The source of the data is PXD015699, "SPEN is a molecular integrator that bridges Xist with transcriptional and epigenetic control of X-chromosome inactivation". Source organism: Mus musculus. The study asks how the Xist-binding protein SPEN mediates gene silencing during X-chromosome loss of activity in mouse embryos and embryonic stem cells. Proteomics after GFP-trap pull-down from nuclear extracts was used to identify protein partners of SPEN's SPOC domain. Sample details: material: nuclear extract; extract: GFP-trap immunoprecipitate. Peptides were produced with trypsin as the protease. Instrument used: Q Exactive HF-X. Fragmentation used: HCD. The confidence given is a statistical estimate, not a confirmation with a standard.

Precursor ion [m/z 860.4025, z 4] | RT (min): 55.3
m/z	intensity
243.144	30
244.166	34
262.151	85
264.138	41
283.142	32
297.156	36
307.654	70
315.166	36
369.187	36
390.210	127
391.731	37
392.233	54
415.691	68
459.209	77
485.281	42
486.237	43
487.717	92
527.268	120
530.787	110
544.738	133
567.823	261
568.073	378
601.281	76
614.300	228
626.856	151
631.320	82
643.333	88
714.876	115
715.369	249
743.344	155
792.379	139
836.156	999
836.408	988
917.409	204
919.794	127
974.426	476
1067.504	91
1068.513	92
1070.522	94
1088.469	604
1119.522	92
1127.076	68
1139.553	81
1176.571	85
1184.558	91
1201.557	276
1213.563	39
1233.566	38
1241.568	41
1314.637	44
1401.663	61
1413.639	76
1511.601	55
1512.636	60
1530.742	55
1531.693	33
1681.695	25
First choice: LAEQAERYDDMAAAMKNVTELNEPLSN(deam)EER
Estimated confidence: tentative, 40%
Other possibilities: something unlisted, tentative, 60%
Fragment ions:
| m/z | ion |
|---|---|
| 487.72 | y8++ |
| 544.74 | y9++ |
| 601.28 | y10++ |
| 974.43 | y8+ |
| 1088.47 | y9+ |
| 1201.56 | y10+ |
| 1413.64 | y12-H2O+ |